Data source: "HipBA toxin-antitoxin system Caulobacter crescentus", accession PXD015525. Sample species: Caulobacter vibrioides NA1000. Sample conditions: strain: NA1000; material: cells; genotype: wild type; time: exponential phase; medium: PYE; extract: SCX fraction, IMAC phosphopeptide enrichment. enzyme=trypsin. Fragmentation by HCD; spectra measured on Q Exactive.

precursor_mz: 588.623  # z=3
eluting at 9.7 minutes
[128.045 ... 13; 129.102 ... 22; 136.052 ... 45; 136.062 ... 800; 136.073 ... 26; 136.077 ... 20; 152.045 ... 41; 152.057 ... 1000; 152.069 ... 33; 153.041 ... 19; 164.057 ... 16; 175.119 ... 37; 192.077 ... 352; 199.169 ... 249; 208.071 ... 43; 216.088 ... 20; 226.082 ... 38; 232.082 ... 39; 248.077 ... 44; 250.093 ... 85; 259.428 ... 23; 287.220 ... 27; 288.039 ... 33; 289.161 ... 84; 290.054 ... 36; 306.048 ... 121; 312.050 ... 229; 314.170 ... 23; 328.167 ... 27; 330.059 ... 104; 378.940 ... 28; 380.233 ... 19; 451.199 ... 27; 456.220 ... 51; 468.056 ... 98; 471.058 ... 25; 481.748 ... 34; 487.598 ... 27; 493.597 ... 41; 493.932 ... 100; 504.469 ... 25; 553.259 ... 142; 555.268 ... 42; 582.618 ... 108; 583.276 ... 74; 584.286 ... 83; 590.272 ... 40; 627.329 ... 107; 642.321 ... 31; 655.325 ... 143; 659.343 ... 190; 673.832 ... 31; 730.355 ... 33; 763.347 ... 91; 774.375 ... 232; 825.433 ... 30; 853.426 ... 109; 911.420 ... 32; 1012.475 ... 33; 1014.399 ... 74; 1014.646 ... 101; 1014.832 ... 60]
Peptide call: RQGGANAPTHDQIENR - firm, 99%
Chemical formula: C70H114N28O26; Calculated mass: 1762.8459 Da; Taxon: Caulobacter vibrioides; Order not fixed by the main ion series: R1-N6, Q12-I13
What each peak is:
y(1) 175.119
y(2) 289.161
b(7)^2 328.167
y(7)^2 456.220
b(11)^2 553.259
y(9)^2 555.268
prec-H2O^3 582.618
b(6) 584.286
a(7) 627.329
y(5)-NH3 642.321
b(7) 655.325
y(5) 659.343
b(13)^2 673.832
y(6) 774.375
a(9) 825.433
b(9) 853.426
y(7) 911.420
y(8) 1012.475